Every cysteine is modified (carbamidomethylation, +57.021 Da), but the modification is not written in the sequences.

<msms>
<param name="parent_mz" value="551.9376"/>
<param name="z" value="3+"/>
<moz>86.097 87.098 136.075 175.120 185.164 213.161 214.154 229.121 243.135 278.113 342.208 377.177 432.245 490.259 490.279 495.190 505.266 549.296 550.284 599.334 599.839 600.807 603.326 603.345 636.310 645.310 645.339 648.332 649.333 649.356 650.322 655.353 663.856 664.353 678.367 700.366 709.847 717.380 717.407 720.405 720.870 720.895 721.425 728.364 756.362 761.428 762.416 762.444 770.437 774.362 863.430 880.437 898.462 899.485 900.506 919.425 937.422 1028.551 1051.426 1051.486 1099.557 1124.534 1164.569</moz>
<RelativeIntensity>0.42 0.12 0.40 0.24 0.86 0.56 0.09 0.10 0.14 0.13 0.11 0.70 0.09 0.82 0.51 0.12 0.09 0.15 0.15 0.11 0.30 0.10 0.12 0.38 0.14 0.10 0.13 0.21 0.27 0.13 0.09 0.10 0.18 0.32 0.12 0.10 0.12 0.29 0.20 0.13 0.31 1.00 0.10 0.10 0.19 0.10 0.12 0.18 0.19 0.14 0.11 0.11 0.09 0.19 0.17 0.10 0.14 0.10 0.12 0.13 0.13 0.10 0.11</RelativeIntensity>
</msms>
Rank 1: VLTSEDEYNLLSDR
Estimated confidence: 99%
PTMs: none
Chemical formula: C70H112N18O28
Monoisotopic mass: 1652.7893 Da
Bonds covered: 9 of 13
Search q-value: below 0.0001
Protein match: Protein Niban 1 (NIBAN1, Q9BZQ8)
Neutral mass: 1652.791 Da
What each peak is: 175.120 is y1, 377.177 is y3, 490.259 is y4, 603.345 is y5, 717.380 is y6, 880.437 is y7, 1124.534 is y9, 213.161 is b2, 645.310 is b6, 774.362 is b7, 937.422 is b8, 700.366 is y6-NH3, 863.430 is y7-NH3, 185.164 is a2, 278.113 is YN internal, 86.097 is immonium L/I, 136.075 is immonium Y

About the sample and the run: Material from Homo sapiens was analysed. The sample was digested using trypsin. Data acquired on TripleTOF 5600.